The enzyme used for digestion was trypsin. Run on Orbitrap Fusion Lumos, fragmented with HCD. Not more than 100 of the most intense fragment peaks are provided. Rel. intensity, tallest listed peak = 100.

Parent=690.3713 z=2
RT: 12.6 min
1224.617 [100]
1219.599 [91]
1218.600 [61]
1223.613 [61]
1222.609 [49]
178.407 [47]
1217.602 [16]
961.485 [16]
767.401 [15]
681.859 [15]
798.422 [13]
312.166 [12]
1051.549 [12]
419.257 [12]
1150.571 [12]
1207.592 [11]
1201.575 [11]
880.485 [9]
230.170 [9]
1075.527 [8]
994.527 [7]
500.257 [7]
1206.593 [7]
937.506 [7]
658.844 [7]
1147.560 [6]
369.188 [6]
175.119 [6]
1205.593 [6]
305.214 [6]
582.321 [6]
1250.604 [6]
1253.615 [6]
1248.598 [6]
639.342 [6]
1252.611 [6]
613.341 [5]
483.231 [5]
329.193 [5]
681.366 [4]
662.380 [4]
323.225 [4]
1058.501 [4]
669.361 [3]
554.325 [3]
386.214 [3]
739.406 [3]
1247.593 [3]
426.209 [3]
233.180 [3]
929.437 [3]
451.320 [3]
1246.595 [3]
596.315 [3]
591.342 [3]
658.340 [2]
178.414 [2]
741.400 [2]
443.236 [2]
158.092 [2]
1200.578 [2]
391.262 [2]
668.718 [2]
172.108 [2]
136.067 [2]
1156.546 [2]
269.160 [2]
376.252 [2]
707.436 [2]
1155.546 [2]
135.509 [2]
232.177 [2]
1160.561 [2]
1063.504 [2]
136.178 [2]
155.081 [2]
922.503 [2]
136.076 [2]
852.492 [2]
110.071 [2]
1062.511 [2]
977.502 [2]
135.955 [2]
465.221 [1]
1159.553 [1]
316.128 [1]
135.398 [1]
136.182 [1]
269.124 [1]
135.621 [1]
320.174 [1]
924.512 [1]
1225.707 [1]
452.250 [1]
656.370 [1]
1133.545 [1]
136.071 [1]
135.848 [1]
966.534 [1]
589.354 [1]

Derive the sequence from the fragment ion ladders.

Taking the precursor at m/z 690.3713 with its charge of 2+, we get a neutral mass of 1378.728 Da.

We read the y series from the C-terminus, starting from water plus a proton (19.018):
y1 175.119: +156.101 = R
y3 329.193: +154.074 = a mass that would fit G + P
y4 386.214: +57.021 = G
y5 443.236: +57.022 = G
y6 500.257: +57.021 = G
y7 613.341: +113.084 = L/I
y8 741.400: +128.059 = Q
y9 798.422: +57.022 = G
y10 961.485: +163.063 = Y
Remaining mass between the last y ion and MH+: 418.25 = N with the terminal +304.21

b series read N-terminus first; origin at a proton (1.007):
b1 419.257: +418.250 = N with the terminal +304.21
b2 582.321: +163.064 = Y
b3 639.342: +57.021 = G
b4 767.401: +128.059 = Q
b5 880.485: +113.084 = L/I
b6 937.506: +57.021 = G
b7 994.527: +57.021 = G
b8 1051.549: +57.022 = G
Going from the last b ion to the whole peptide (MH+ minus water): 310.18 = a stretch that the mass alone does not identify

Reading, N- to C-terminus: [+304.2071]-NYGQLGGG[154.074 Da]R (unresolved stretches are given as masses). Mass does not tell L from I, so L stands for either.

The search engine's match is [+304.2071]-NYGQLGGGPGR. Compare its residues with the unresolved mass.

Gap 154.074 -> PG (154.074)
The whole peptide comes to 1378.728 Da, against 1378.728 measured.

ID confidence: firm
Explained peaks:
m/z 961.485: y10
m/z 767.401: b4
m/z 681.859: prec-NH3²⁺
m/z 798.422: y9
m/z 312.166: y3-NH3
m/z 1051.549: b8
m/z 419.257: b1
m/z 880.485: b5
m/z 994.527: b7
m/z 500.257: y6
m/z 937.506: b6
m/z 369.188: y4-NH3
m/z 175.119: y1
m/z 305.214: intact tag
m/z 582.321: b2
m/z 639.342: b3
m/z 613.341: y7
m/z 483.231: y6-NH3
m/z 329.193: y3
m/z 681.366: prec-H2O²⁺
m/z 554.325: a2
m/z 386.214: y4
m/z 739.406: a4
m/z 426.209: y5-NH3
m/z 596.315: y7-NH3
m/z 741.400: y8
m/z 443.236: y5
m/z 158.092: y1-NH3
m/z 391.262: a1
m/z 136.076: Y immonium
m/z 852.492: a5
m/z 977.502: b7-NH3
m/z 269.124: GGGP internal
m/z 966.534: a7